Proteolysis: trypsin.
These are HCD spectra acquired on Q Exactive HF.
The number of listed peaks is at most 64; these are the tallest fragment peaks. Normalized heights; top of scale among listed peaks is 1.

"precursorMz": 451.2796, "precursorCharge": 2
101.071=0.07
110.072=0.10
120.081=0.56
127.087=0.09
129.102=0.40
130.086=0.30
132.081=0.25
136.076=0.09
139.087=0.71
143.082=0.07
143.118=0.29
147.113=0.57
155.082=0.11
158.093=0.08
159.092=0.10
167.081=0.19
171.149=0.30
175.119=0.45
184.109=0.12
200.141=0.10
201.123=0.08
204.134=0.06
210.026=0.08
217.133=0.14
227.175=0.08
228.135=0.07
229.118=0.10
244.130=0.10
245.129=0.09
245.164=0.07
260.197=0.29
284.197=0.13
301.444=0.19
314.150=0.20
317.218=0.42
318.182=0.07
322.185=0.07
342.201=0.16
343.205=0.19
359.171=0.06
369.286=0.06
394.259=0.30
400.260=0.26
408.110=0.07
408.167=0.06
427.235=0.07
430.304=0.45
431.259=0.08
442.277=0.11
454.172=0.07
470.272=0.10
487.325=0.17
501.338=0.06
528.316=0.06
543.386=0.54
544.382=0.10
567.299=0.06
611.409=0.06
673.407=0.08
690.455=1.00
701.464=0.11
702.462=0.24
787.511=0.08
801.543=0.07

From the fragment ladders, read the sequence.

At charge 2+, a precursor m/z of 451.2796 gives a neutral mass of 900.545 Da.

y series | from C-terminus | start H2O + H+ (19.018):
y1 147.113: +128.095 = K
y2 260.197: +113.084 = L/I
y3 317.218: +57.021 = G
y4 430.304: +113.086 = L/I
y5 543.386: +113.082 = L/I
y6 690.455: +147.069 = F
y7 787.511: +97.056 = P
Step from the final y ion to the whole peptide (MH+): 114.04 = G with the terminal +57.02

The peptide assignment is [Carbamidomethyl]-GPFLLGIK, for which the calculated mass is 900.543 Da. The steps do not tell L from I, so the letters chosen there are not shown by the ladders.

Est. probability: 0.90
Assignments: 147.113 y1, 260.197 y2, 317.218 y3, 430.304 y4, 543.386 y5, 690.455 y6, 787.511 y7, 394.259 y7²⁺, 359.171 b3, 129.102 y1-H2O, 130.086 y1-NH3, 184.109 a2, 442.277 precursor-H2O²⁺, 217.133 PF-CO internal, 227.175 LL internal, 245.129 PF internal, 284.197 LLG internal, 528.316 PFLLG internal, 120.081 immonium F